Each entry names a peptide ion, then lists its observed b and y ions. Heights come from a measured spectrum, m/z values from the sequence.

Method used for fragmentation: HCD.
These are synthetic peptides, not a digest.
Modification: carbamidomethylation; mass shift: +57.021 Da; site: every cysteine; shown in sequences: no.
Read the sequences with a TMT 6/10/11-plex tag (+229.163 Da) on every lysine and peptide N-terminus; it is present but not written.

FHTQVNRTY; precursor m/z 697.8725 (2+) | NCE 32
m/z: 372.21 | i: 22 | id: b4++
m/z: 377.24 | i: 56 | id: b1+
m/z: 421.74 | i: 11 | id: b5++
m/z: 514.30 | i: 33 | id: b2+
m/z: 556.81 | i: 56 | id: b7++
m/z: 615.35 | i: 22 | id: b3+
m/z: 652.34 | i: 11 | id: y5+
m/z: 743.40 | i: 33 | id: b4+
m/z: 780.40 | i: 22 | id: y6+
m/z: 842.47 | i: 33 | id: b5+
m/z: 881.45 | i: 56 | id: y7+
m/z: 956.52 | i: 22 | id: b6+
m/z: 1018.51 | i: 100 | id: y8+

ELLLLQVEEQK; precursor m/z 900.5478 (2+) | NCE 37
m/z: 359.21 | i: 68 | id: b1+
m/z: 376.28 | i: 31 | id: y1+
m/z: 472.30 | i: 75 | id: b2+
m/z: 504.33 | i: 30 | id: y2+
m/z: 585.38 | i: 100 | id: b3+
m/z: 633.38 | i: 27 | id: y3+
m/z: 698.46 | i: 85 | id: b4+
m/z: 762.42 | i: 32 | id: y4+
m/z: 811.55 | i: 42 | id: b5+
m/z: 861.49 | i: 30 | id: y5+
m/z: 939.61 | i: 35 | id: b6+
m/z: 989.55 | i: 29 | id: y6+
m/z: 1038.68 | i: 13 | id: b7+
m/z: 1102.63 | i: 34 | id: y7+
m/z: 1167.72 | i: 9 | id: b8+
m/z: 1215.71 | i: 22 | id: y8+
m/z: 1296.76 | i: 7 | id: b9+
m/z: 1328.80 | i: 13 | id: y9+
m/z: 1424.82 | i: 4 | id: b10+
m/z: 1441.88 | i: 8 | id: y10+

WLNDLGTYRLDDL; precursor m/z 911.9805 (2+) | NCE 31
m/z: 247.13 | i: 2 | id: y2+
m/z: 416.25 | i: 25 | id: b1+
m/z: 529.33 | i: 13 | id: b2+
m/z: 631.34 | i: 1 | id: y5+
m/z: 643.38 | i: 6 | id: b3+
m/z: 674.86 | i: 13 | id: b9++
m/z: 731.41 | i: 3 | id: b10++
m/z: 758.40 | i: 57 | id: b4+
m/z: 788.92 | i: 69 | id: b11++
m/z: 794.40 | i: 2 | id: y6+
m/z: 846.43 | i: 100 | id: b12++
m/z: 871.49 | i: 9 | id: b5+
m/z: 895.45 | i: 2 | id: y7+
m/z: 928.51 | i: 6 | id: b6+
m/z: 952.47 | i: 9 | id: y8+
m/z: 1029.56 | i: 7 | id: b7+
m/z: 1065.56 | i: 36 | id: y9+
m/z: 1180.58 | i: 3 | id: y10+
m/z: 1192.62 | i: 2 | id: b8+
m/z: 1294.63 | i: 10 | id: y11+
m/z: 1407.71 | i: 10 | id: y12+

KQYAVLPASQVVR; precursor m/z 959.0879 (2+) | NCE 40
m/z: 175.12 | i: 81 | id: y1+
m/z: 274.19 | i: 14 | id: y2+
m/z: 373.26 | i: 10 | id: y3+
m/z: 501.31 | i: 7 | id: y4+
m/z: 581.37 | i: 100 | id: b6++
m/z: 587.43 | i: 69 | id: b1+
m/z: 588.35 | i: 10 | id: y5+
m/z: 629.90 | i: 5 | id: b7++
m/z: 659.38 | i: 5 | id: y6+
m/z: 665.42 | i: 17 | id: b8++
m/z: 708.93 | i: 9 | id: b9++
m/z: 715.49 | i: 40 | id: b2+
m/z: 756.44 | i: 52 | id: y7+
m/z: 772.96 | i: 8 | id: b10++
m/z: 869.52 | i: 22 | id: y8+
m/z: 878.55 | i: 29 | id: b3+
m/z: 949.59 | i: 58 | id: b4+
m/z: 968.59 | i: 14 | id: y9+
m/z: 1039.63 | i: 20 | id: y10+
m/z: 1048.66 | i: 52 | id: b5+
m/z: 1161.74 | i: 35 | id: b6+
m/z: 1202.69 | i: 18 | id: y11+
m/z: 1330.75 | i: 18 | id: y12+
m/z: 1416.86 | i: 2 | id: b9+

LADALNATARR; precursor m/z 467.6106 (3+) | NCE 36
m/z: 175.12 | i: 54 | id: y1+
m/z: 201.63 | i: 2 | id: y3++
m/z: 252.16 | i: 4 | id: y4++
m/z: 287.67 | i: 5 | id: y5++
m/z: 343.25 | i: 11 | id: b1+
m/z: 344.70 | i: 8 | id: y6++
m/z: 401.24 | i: 6 | id: y7++
m/z: 402.26 | i: 3 | id: y3+
m/z: 414.29 | i: 10 | id: b2+
m/z: 436.76 | i: 56 | id: y8++
m/z: 494.27 | i: 3 | id: y9++
m/z: 503.30 | i: 7 | id: y4+
m/z: 529.32 | i: 100 | id: b3+
m/z: 529.79 | i: 11 | id: y10++
m/z: 574.34 | i: 8 | id: y5+
m/z: 600.36 | i: 89 | id: b4+
m/z: 613.86 | i: 17 | id: b10++
m/z: 688.38 | i: 9 | id: y6+
m/z: 713.44 | i: 26 | id: b5+
m/z: 827.48 | i: 9 | id: b6+
m/z: 872.51 | i: 2 | id: y8+
m/z: 898.52 | i: 2 | id: b7+
m/z: 1058.57 | i: 2 | id: y10+
m/z: 1070.60 | i: 2 | id: b9+

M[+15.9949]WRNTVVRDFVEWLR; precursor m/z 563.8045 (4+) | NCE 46
m/z: 175.12 | i: 100 | id: y1+
m/z: 288.20 | i: 13 | id: y2+
m/z: 360.20 | i: 2 | id: b3++
m/z: 377.21 | i: 7 | id: b1+
m/z: 467.74 | i: 4 | id: b5++
m/z: 468.59 | i: 2 | id: b9+++
m/z: 474.28 | i: 40 | id: y3+
m/z: 517.28 | i: 5 | id: b6++
m/z: 560.80 | i: 2 | id: y8++
m/z: 603.32 | i: 37 | id: y4+
m/z: 610.33 | i: 12 | id: y9++
m/z: 626.00 | i: 6 | id: y14+++
m/z: 644.86 | i: 2 | id: b8++
m/z: 659.87 | i: 13 | id: y10++
m/z: 693.37 | i: 3 | id: b14+++
m/z: 702.39 | i: 19 | id: y5+
m/z: 710.39 | i: 6 | id: y11++
m/z: 767.41 | i: 12 | id: y12++
m/z: 825.44 | i: 2 | id: b11++
m/z: 845.46 | i: 3 | id: y13++
m/z: 849.46 | i: 19 | id: y6+
m/z: 964.49 | i: 11 | id: y7+

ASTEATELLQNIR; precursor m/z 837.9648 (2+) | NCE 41
m/z: 175.12 | i: 75 | id: y1+
m/z: 288.20 | i: 18 | id: y2+
m/z: 301.21 | i: 57 | id: b1+
m/z: 388.24 | i: 35 | id: b2+
m/z: 402.25 | i: 15 | id: y3+
m/z: 489.29 | i: 23 | id: b3+
m/z: 530.30 | i: 14 | id: y4+
m/z: 618.33 | i: 64 | id: b4+
m/z: 643.39 | i: 13 | id: y5+
m/z: 689.37 | i: 50 | id: b5+
m/z: 756.47 | i: 35 | id: y6+
m/z: 790.41 | i: 37 | id: b6+
m/z: 885.52 | i: 10 | id: y7+
m/z: 919.46 | i: 100 | id: b7+
m/z: 986.56 | i: 13 | id: y8+
m/z: 1032.54 | i: 39 | id: b8+
m/z: 1057.60 | i: 27 | id: y9+
m/z: 1145.63 | i: 11 | id: b9+
m/z: 1186.64 | i: 11 | id: y10+
m/z: 1273.68 | i: 3 | id: b10+
m/z: 1287.69 | i: 9 | id: y11+
m/z: 1374.72 | i: 17 | id: y12+
m/z: 1387.73 | i: 2 | id: b11+

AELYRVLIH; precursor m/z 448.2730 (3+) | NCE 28
m/z: 156.08 | i: 50 | id: y1+
m/z: 269.16 | i: 4 | id: y2+
m/z: 382.24 | i: 1 | id: y3+
m/z: 430.25 | i: 7 | id: b2+
m/z: 431.75 | i: 6 | id: b5++
m/z: 457.28 | i: 3 | id: y7++
m/z: 481.29 | i: 6 | id: b6++
m/z: 537.83 | i: 49 | id: b7++
m/z: 543.33 | i: 6 | id: b3+
m/z: 594.37 | i: 100 | id: b8++
m/z: 706.40 | i: 2 | id: b4+
m/z: 800.48 | i: 1 | id: y6+
m/z: 1074.65 | i: 4 | id: b7+

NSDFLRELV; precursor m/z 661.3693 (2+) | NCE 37
m/z: 118.09 | i: 5 | id: y1+
m/z: 231.17 | i: 10 | id: y2+
m/z: 344.21 | i: 15 | id: b1+
m/z: 431.25 | i: 6 | id: b2+
m/z: 481.77 | i: 34 | id: b6++
m/z: 516.31 | i: 4 | id: y4+
m/z: 546.27 | i: 100 | id: b3+
m/z: 602.83 | i: 18 | id: b8++
m/z: 629.40 | i: 8 | id: y5+
m/z: 693.34 | i: 51 | id: b4+
m/z: 776.47 | i: 55 | id: y6+
m/z: 806.42 | i: 24 | id: b5+
m/z: 891.49 | i: 5 | id: y7+
m/z: 978.53 | i: 10 | id: y8+